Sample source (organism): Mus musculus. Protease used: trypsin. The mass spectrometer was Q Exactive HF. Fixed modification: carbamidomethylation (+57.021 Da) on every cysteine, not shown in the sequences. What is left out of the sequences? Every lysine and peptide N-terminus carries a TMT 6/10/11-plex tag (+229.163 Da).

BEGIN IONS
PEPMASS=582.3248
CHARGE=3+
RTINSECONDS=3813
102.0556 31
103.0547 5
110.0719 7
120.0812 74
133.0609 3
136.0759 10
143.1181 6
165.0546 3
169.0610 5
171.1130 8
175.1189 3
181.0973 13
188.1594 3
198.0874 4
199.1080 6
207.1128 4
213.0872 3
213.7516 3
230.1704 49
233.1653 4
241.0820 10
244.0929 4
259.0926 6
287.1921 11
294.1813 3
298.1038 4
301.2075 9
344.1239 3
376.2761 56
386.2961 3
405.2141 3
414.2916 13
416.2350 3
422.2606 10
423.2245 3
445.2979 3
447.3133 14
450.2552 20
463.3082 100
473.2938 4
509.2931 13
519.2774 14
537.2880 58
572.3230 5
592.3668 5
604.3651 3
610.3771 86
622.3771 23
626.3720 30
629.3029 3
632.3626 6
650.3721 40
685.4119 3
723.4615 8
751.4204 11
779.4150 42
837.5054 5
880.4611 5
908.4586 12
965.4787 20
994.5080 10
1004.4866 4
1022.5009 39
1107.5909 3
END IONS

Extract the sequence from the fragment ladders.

Given a precursor m/z of 582.3248 and a charge of 3+, the neutral mass equals 1743.953 Da.

Take water plus a proton (19.018) as the start and read the y series from the C-terminus:
y1 376.2761: +357.2583 = K(+229.16)
y2 463.3082: +87.0321 = S
y3 610.3771: +147.0689 = F
y4 723.4615: +113.0844 = L/I
y? 837.5054: +114.0439 = possibly N, or G + G
Subtracting the last y ion from MH+: 907.45 = a stretch of undetermined residues

b ions, from the N-terminus, starting at a proton (1.007):
b1 287.1921: +286.1848 = G with the terminal +229.16
b2 450.2552: +163.0631 = Y
b3 537.2880: +87.0328 = S
b4 650.3721: +113.0841 = L/I
b5 779.4150: +129.0429 = E
b6 908.4586: +129.0436 = E
b7 965.4787: +57.0201 = G
b8 1022.5009: +57.0222 = G

Peptide match GYSIEEGGLFSK; calc. mass 1743.945 Da. Caveat: nothing in these steps tells L from I.

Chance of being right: 99%
Annotation: imm E = 102.0556, imm F = 120.0812, imm Y = 136.0759, int(GL-28) = 143.1181, int(GL) = 171.1130, tag ion = 230.1704, int(EE-18) = 241.0820, int(EGG) = 244.0929, int(EE) = 259.0926, b1 = 287.1921, y1 = 376.2761, int(GLFS) = 405.2141, a2 = 422.2606, y2-18 = 445.2979, b2 = 450.2552, y2 = 463.3082, a3 = 509.2931, b3-18 = 519.2774, b3 = 537.2880, y3-18 = 592.3668, y3 = 610.3771, a4 = 622.3771, b4-18 = 632.3626, b4 = 650.3721, y4 = 723.4615, a5 = 751.4204, b5 = 779.4150, y6 = 837.5054, a6 = 880.4611, b6 = 908.4586, b7 = 965.4787, a8 = 994.5080, b8-18 = 1004.4866, b8 = 1022.5009